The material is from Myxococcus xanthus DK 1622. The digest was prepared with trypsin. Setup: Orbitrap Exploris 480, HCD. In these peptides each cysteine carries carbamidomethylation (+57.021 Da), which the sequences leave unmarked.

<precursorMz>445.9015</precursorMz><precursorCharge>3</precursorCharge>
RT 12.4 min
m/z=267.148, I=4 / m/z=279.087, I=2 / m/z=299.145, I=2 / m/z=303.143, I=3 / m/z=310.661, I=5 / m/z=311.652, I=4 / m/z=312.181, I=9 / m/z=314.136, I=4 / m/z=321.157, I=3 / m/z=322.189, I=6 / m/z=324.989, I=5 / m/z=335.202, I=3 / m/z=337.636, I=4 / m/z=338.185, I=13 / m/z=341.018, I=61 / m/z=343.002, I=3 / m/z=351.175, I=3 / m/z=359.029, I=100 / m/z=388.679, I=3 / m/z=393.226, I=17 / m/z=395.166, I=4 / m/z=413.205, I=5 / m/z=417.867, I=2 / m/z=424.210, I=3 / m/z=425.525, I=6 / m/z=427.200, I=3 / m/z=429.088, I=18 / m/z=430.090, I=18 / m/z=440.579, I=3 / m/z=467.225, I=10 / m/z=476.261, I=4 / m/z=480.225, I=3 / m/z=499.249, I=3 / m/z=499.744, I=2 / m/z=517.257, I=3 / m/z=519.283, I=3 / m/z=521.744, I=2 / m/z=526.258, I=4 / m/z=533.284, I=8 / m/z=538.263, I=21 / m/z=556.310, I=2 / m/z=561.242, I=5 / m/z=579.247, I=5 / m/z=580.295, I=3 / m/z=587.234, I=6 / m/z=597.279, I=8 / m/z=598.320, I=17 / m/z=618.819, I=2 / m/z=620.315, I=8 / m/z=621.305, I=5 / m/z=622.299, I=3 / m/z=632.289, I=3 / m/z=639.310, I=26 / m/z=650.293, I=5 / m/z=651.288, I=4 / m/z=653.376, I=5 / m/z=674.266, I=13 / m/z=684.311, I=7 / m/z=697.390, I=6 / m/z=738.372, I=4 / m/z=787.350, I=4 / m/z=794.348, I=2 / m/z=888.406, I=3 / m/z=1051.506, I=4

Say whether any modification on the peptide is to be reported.
No, none to report.

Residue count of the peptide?
The peptide has 12 residues.

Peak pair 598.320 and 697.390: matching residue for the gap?
Gap of 99.070 observed, consistent with residue mass 99.068 for valine (V).

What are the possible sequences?
VGKPSEVTAEYR
Match confidence: confident

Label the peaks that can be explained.
PSE internal (314.136); y2-NH3 (321.157); y2 (338.185); y9^3 (351.175); PSEV internal (413.205); y3 (467.225); y9-H2O^2 (517.257); y9^2 (526.258); y4 (538.263); b6 (598.320); y11^2 (618.819); y5-H2O (621.305); y5 (639.310); b7 (697.390); y6 (738.372); y9 (1051.506)
Likely co-fragmented peptide: AEHGPSASGM[Oxidation]AFR (3+), giving y2 (322.189); y3 (393.226); b4 (395.166); y5 (597.279); b7 (650.293); y6 (684.311); b9 (794.348)